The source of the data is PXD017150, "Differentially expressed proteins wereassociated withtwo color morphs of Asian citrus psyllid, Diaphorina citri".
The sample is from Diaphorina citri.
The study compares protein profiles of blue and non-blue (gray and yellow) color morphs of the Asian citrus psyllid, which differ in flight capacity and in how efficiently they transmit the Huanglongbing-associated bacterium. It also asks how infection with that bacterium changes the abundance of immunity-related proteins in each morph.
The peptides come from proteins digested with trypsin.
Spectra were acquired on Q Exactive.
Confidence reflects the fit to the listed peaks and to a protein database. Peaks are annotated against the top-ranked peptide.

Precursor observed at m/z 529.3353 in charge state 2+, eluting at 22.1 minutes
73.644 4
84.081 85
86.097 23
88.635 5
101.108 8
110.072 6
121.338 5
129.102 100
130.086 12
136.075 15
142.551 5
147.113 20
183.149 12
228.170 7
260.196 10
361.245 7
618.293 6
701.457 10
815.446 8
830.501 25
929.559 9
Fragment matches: 129.102: y1-H2O+ | 84.081: Imm-K-NH3 | 830.501: y8+ | 86.097: Imm-L/I | 147.113: y1+ | 130.086: y1-NH3+ | 260.196: y2+ | 701.457: y7+ | 929.559: y9+ | 101.108: a1+ | 361.245: y3+ | 228.170: b2+
What it could be:
#1 KVEVAVATLK - very strong, 99%
Intensity explained: 83%; Organism: Diaphorina citri; Precursor neutral mass: 1056.656 Da